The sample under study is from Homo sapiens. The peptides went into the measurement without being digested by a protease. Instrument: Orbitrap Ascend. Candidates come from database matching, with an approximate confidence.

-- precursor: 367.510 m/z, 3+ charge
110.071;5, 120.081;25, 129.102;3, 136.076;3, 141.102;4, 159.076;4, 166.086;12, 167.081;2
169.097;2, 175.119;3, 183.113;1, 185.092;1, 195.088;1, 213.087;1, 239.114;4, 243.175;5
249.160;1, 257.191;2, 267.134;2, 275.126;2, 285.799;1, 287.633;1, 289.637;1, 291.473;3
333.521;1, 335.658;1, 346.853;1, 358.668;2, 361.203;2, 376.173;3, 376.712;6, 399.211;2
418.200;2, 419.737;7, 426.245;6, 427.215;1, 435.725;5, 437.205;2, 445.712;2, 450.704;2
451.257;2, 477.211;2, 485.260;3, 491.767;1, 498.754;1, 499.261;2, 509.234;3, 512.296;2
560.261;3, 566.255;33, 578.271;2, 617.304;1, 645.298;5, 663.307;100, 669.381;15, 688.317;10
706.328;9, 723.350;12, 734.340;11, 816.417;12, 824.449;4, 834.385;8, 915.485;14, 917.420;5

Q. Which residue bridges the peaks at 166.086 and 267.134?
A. The step is 101.048; threonine (T) has residue mass 101.048 and matches it.

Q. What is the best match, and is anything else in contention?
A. THHTTQQTF (firm)

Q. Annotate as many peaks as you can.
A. 120.081 F immonium, 166.086 y1+, 688.317 b6-H2O+, 706.328 b6+, 834.385 b7+, 110.071 H immonium, 917.420 b8-H2O+, 239.114 b2+, 376.173 b3+, 560.261 b5-H2O+, 578.271 b5+, 267.134 y2+, 289.637 b5++

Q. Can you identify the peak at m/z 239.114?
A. The ion b2+ gives the peak at m/z 239.114; it corresponds to the first 2 residues (TH), charge 1+.

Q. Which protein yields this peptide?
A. Ubiquitin-associated protein 2-like (UBAP2L, Q14157), residues 889 to 897.